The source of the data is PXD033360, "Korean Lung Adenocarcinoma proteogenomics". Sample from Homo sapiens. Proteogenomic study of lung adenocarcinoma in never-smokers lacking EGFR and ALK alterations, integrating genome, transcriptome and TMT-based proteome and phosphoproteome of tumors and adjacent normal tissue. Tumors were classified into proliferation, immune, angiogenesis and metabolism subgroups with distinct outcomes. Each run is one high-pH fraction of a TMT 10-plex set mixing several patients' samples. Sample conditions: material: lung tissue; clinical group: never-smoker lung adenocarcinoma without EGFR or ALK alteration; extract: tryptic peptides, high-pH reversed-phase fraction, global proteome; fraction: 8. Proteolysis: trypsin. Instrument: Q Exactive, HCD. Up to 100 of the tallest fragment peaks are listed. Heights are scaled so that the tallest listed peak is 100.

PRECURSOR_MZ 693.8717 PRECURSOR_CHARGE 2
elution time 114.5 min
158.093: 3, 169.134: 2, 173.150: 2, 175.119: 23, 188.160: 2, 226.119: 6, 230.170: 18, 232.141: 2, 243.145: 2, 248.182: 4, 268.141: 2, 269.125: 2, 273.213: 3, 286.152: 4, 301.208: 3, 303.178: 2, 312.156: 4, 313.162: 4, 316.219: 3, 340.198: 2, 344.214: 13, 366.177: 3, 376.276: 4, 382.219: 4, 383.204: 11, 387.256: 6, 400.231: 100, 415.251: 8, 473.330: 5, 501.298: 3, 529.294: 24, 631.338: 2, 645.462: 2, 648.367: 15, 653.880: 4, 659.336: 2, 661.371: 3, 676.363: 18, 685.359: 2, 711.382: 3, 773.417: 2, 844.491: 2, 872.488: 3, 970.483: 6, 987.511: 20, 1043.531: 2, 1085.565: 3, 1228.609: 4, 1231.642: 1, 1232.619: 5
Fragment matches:
y1 +R: 175.119
y2 +Q: 303.178
y3 +P: 400.231
y6 +PVD: 711.382
y9 +ANF: 1043.531
b1 +[TMT6plex]-N: 344.214
b2 +A: 415.251
b3 +N: 529.294
b4 +F: 676.363
b5 +P: 773.417
b6 +V: 872.488
b7 +D: 987.511
y1-NH3: 158.093
y2-NH3: 286.152
y3-H2O: 382.219
y3-NH3: 383.204
b4-NH3: 659.336
b7-NH3: 970.483
a1: 316.219
a2: 387.256
a3: 501.298
a4: 648.367
a6: 844.491
precursor-NH3^2+: 685.359
internal PQ: 226.119
internal PVD: 312.156
tag ion: 230.170
Top hit: [TMT6plex]-NANFPVDPQR (confidence 0.99)
PTMs: a TMT 6/10/11-plex tag on the N-terminus; Calculated mass: 1385.7255 Da; Error: +2.4 ppm; Explained intensity: 83%; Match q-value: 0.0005; From protein: S-formylglutathione hydrolase (ESD, P10768); Residues: 133-142; Organism: Homo sapiens; Neutral mass: 1385.729 Da; Termini: one end was not made by the enzyme; Residues whose order the peaks leave open: none